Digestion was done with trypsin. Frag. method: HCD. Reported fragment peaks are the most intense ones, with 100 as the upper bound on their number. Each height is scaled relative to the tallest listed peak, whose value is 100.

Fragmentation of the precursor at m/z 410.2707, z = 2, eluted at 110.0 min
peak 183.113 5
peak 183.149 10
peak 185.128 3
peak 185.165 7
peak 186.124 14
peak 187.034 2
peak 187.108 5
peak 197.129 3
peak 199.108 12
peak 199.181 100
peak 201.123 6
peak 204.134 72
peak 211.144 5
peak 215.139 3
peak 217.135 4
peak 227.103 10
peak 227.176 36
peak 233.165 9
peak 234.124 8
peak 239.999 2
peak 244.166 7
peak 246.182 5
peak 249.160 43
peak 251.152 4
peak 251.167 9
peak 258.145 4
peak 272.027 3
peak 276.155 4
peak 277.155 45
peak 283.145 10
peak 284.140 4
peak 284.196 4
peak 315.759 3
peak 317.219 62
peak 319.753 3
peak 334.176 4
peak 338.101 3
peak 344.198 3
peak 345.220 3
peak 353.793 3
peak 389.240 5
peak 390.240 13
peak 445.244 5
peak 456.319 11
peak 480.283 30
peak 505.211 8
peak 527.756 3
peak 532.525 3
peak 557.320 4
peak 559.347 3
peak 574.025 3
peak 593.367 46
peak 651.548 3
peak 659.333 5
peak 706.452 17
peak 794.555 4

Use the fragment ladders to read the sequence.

Taking the precursor at m/z 410.2707 with its charge of 2+, we get a neutral mass of 818.527 Da.

The y-ion series, read from the C-terminus, with a start of 19.018 (water plus a proton):
y2 204.134: +185.116 = a gap consistent with G + K
y3 317.219: +113.085 = L/I
y4 480.283: +163.064 = Y
y5 593.367: +113.084 = L/I
y6 706.452: +113.085 = L/I
From the final y ion to the whole peptide (MH+): 113.08 = L/I

These singly charged ions give only part of the sequence: LLLYL{185.116}. Leu and Ile weigh the same, so both are written L.

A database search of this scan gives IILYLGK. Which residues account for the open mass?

Gap 185.116 -> GK (185.116)
Whole peptide: calculated 818.527 Da, measured 818.527.

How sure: confident
Ions assigned:
* 204.134 = y2 +GK
* 317.219 = y3 +L
* 480.283 = y4 +Y
* 593.367 = y5 +L
* 706.452 = y6 +I
* 227.176 = b2 +II
* 186.124 = y2-H2O
* 187.108 = y2-NH3
* 345.220 = y6-NH3(2+)
* 199.181 = a2
* 249.160 = internal LY-CO
* 277.155 = internal LY
* 334.176 = internal YLG
* 390.240 = internal ILY